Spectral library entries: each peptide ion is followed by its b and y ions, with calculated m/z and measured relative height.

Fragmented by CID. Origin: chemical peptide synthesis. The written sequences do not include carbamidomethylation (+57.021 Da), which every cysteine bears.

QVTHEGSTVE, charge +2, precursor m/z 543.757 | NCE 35
228.134,5 "b2"
247.129,26 "y2"
348.177,11 "y3"
420.696,32 "b8(2+)"
430.193,11 "y8(2+)"
435.209,5 "y4"
466.241,11 "b4"
470.230,100 "b9(2+)"
492.230,11 "y5"
621.273,5 "y6"
739.337,11 "b7"
758.332,5 "y7"
840.385,53 "b8"
859.379,32 "y8"
939.453,63 "b9"

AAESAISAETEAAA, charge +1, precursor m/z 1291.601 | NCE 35
630.309,2 "b7"
701.346,2 "b8"
749.331,3 "y8"
830.389,7 "b9"
931.437,12 "b10"
1060.479,25 "b11"
1131.516,49 "b12"
1149.527,1 "y12"
1202.554,100 "b13"

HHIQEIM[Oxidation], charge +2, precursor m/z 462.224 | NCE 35
166.053,43 "y1"
275.125,6 "b2"
279.137,25 "y2"
323.159,2 "b5(2+)"
379.701,11 "b6(2+)"
388.209,11 "b3"
408.180,13 "y3"
516.268,23 "b4"
536.238,13 "y4"
645.310,26 "b5"
649.323,4 "y5"
758.394,100 "b6"

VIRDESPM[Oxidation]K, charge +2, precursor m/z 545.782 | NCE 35
213.160,3 "b2"
294.148,7 "y2"
350.685,2 "b6(2+)"
369.261,10 "b3"
391.201,36 "y3"
399.211,12 "b7(2+)"
439.705,5 "y7(2+)"
472.729,12 "b8(2+)"
478.233,61 "y4"
484.288,75 "b4"
496.247,17 "y8(2+)"
607.276,32 "y5"
613.330,100 "b5"
700.362,68 "b6"
722.303,9 "y6"
797.415,6 "b7"
878.404,7 "y7"
944.451,46 "b8"

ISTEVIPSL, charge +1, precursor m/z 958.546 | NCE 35
316.187,3 "y3"
429.271,8 "y4"
431.214,2 "b4"
528.339,1 "y5"
530.282,38 "b5"
643.366,100 "b6"
740.419,4 "b7"
827.451,8 "b8"
845.461,1 "y8"